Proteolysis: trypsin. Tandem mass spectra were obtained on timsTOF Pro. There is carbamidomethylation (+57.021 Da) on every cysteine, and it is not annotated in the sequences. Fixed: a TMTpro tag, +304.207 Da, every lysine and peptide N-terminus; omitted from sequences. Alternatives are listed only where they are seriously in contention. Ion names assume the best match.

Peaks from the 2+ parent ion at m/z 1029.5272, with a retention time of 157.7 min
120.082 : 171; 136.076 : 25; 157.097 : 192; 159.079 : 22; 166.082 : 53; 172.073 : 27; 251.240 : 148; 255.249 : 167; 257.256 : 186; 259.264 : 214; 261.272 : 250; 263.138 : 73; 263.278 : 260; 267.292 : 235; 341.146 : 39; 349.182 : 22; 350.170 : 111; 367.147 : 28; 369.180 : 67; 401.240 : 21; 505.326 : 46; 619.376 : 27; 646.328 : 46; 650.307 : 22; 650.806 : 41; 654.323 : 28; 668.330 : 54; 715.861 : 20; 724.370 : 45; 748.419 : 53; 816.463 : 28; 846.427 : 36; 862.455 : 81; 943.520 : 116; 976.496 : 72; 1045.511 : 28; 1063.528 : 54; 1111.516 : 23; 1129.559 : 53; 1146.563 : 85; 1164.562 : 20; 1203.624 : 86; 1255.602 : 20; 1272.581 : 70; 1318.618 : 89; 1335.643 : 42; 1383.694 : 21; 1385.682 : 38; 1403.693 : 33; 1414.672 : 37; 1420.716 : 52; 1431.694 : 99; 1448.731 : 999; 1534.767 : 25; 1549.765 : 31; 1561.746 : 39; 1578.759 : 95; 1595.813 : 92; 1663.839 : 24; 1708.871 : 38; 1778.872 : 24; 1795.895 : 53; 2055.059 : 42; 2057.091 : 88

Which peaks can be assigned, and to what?
- b11, 1448.731
- immonium F, 120.082
- y3, 350.170
- b11-NH3, 1431.694
- b12-NH3, 1578.759
- b12, 1595.813
- b10-NH3, 1318.618
- b8-H2O, 1146.563
- b5, 862.455
- y2, 263.138
- b6, 976.496
- b7, 1063.528
- b4, 748.419
- b14, 1795.895
- b2, 505.326
- b10, 1335.643
- b13, 1708.871
- b7-H2O, 1045.511
- b3, 619.376
- b14-NH3, 1778.872
- b8, 1164.562

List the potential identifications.
SLNENNSTGNIFISPF
Confidence: almost certain, 99%
Other candidates: none

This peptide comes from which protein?
Leukocyte elastase inhibitor (Serpinb1, G3GWX6), residues 18 to 33.

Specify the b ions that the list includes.
b2, b3, b4, b5, b6, b7, b8, b10, b11, b12, b13 and b14.

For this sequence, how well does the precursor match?
By calculation the m/z is 1029.5268, which means an error of +0.4 ppm.

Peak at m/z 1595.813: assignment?
m/z 1595.813 is labelled b12, which refers to the first 12 residues (SLNENNSTGNIF), charge 1+.